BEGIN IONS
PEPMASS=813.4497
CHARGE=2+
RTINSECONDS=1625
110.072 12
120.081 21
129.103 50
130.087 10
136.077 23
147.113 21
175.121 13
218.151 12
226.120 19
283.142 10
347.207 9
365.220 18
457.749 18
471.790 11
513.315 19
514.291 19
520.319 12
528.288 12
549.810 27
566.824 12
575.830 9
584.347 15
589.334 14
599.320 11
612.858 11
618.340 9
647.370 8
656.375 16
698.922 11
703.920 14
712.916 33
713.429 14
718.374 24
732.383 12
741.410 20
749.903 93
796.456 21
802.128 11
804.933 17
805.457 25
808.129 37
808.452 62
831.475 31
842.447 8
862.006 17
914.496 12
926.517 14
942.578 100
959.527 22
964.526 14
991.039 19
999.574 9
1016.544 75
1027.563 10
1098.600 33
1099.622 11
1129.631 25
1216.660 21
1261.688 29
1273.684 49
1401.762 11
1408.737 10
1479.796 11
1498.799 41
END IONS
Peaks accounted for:
ion	m/z
y1 +K	147.113
y2 +A	218.151
y3 +F	365.220
y4 +Y	528.288
y5 +A	599.320
b5	618.340
b8 +PQA	914.496
b8^2	457.749
b9 +I	1027.563
b9^2	514.291
b10 +A	1098.600
b10^2	549.810
b11 +Y	1261.688
b12 +F	1408.737
b13 +A	1479.796
y1-18	129.103
y1-17	130.087
a9	999.574
parent-17^2	804.933
immonium F	120.081
immonium Y	136.077
Peptide candidates: {"RLGQYPQAIAYFAK": "99%"}
Chemical formula: C77H116N20O19
Precursor mass error: +7.6 ppm
Explained intensity: 27%
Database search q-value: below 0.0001
Observed mass: 1624.885 Da
Probable co-eluting peptide: KRLDSLTKPQGSLGQLEEIATR (3+), giving y1 175.121, y3 347.207, b4 513.315, y5 589.334, y6 718.374, b8 942.578, y8 959.527, y9 1016.544, y10 1129.631, y11 1216.660, y12 1273.684, y14 1498.799

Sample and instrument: Taxon: Acididesulfobacillus acetoxydans. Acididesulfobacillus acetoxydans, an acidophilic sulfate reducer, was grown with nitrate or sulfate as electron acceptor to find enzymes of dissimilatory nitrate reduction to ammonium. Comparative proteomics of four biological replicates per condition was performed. Digest: trypsin. MS2 spectra: HCD, acquired on Orbitrap Exploris 480.